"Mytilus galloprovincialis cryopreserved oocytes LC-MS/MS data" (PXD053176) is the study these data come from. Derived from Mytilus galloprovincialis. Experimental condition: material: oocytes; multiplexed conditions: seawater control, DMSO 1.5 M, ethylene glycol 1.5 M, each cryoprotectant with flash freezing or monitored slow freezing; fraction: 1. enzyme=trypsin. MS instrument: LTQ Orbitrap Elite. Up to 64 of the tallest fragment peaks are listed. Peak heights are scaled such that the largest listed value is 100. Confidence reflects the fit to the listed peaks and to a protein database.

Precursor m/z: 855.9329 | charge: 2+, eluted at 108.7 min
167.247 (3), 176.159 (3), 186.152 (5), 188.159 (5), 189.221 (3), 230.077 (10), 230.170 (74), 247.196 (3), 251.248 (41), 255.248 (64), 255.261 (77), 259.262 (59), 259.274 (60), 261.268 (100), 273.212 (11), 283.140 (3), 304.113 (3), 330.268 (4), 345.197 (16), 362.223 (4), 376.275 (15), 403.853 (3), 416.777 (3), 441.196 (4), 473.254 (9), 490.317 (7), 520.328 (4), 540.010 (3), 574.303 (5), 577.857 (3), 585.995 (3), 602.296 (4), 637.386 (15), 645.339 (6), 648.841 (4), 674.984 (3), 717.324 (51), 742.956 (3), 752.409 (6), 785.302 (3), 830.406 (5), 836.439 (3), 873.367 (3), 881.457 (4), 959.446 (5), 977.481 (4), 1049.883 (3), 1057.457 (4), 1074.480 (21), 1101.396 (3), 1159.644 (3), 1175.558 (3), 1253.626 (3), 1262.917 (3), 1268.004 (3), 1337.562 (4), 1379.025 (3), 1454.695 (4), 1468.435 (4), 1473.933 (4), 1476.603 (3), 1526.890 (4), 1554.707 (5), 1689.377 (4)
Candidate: [TMT6plex]-DQEDLEDFNK[TMT6plex] [almost certain]
Precursor mass error: -0.1 ppm
Protein: Reticulocalbin-3 (MGAL_10B027368, A0A8B6F3F2)
Position in protein: 157-166
Taxon: Mytilus galloprovincialis
Observed mass: 1709.851 Da
Matched peaks: 230.170 = whole tag, 717.324 = b4, 1074.480 = b7, 345.197 = b1, 637.386 = y3, 376.275 = y1, 473.254 = b2, 490.317 = y2, 752.409 = y4, 574.303 = a3, 830.406 = b5, 959.446 = b6, 602.296 = b3, 1057.457 = b7-NH3, 881.457 = y5